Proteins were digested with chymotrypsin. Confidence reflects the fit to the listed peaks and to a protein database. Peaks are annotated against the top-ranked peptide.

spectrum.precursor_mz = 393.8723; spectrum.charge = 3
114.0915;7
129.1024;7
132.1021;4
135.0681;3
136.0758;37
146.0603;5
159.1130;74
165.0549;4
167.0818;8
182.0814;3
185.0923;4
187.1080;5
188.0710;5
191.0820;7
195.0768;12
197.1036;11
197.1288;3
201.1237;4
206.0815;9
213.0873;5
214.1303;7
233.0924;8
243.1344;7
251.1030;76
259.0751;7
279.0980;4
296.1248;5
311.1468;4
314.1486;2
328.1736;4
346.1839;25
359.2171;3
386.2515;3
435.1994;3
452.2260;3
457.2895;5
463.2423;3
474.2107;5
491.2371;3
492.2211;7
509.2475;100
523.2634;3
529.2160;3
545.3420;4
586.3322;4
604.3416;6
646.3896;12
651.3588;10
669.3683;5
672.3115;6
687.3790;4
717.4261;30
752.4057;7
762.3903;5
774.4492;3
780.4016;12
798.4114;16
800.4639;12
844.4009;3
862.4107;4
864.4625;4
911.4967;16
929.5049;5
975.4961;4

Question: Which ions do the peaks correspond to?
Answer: 132.1021 y1 | 545.3420 y4 | 646.3896 y5 | 717.4261 y6 | 359.2171 y6 2+ | 864.4625 y7 | 187.1080 b2 | 114.0915 y1-H2O | 243.1344 y2-H2O | 800.4639 y7-CH4SO | 929.5049 y8-CH4SO | 975.4961 y8-H2O | 159.1130 a2 | 386.2515 TRK internal | 457.2895 ATRK internal

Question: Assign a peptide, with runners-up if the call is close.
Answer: SVEM[Oxidation]ATRKEL
Reliability: very high, 99%

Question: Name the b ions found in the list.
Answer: b2.